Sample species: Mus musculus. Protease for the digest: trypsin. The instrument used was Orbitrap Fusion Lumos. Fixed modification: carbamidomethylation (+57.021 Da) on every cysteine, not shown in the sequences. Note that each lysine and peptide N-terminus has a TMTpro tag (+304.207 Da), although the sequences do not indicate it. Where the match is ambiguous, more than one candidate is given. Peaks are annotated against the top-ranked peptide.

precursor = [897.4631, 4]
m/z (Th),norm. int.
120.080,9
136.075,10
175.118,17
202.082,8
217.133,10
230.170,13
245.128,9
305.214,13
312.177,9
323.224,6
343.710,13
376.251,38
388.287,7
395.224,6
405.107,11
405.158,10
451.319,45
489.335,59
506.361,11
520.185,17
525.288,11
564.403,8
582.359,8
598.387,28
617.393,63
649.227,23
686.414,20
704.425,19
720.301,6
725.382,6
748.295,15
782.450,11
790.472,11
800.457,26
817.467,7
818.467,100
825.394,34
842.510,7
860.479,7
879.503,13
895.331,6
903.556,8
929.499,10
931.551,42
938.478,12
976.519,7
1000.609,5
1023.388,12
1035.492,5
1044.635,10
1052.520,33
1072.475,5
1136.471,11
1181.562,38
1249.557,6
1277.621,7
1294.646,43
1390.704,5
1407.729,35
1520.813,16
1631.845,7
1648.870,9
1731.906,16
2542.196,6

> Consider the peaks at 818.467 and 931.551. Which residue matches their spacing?
Here the gap is 113.084, a match for leucine or isoleucine (L/I) with its residue mass of 113.084.

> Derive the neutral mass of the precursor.
Take the m/z, subtract 1.00728, multiply what remains by 4, and you get 3585.823 Da.

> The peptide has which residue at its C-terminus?
That is arginine (R).

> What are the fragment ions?
175.118 y_1 +R, 312.177 y_2 +H, 525.288 y_4 +NV, 825.394 y_7 +GNE, 938.478 y_8 +L, 1052.520 y_9 +N, 1181.562 y_10 +E, 1294.646 y_11 +L, 1407.729 y_12 +L, 1520.813 y_13 +L, 1648.870 y_14 +Q, 376.251 b_1 +A, 489.335 b_2 +L, 617.393 b_3 +Q, 704.425 b_4 +S, 818.467 b_5 +N, 931.551 b_6 +I, 1044.635 b_7 +L, 1035.492 y_9-17, 1277.621 y_11-17, 1390.704 y_12-17, 1631.845 y_14-17, 1731.906 y_15-64, 686.414 b_4-18, 800.457 b_5-18, 790.472 a_5, 903.556 a_6, 202.082 internal-SN, 217.133 internal-PF-28, 245.128 internal-PF, 405.107 internal-CDE, 405.158 internal-PFC, 520.185 internal-PFCD, 649.227 internal-PFCDE, 748.295 internal-PFCDEV, 120.080 Imm-F, 305.214 tag ion

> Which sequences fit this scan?
ALQSNILPFCDEVM[+15.9949]QLLLENLGNENVHR (99%)

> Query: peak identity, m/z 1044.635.
m/z 1044.635 is assigned as b_7, that is, the first 7 residues (ALQSNIL), charge 1+.

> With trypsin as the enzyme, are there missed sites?
None present.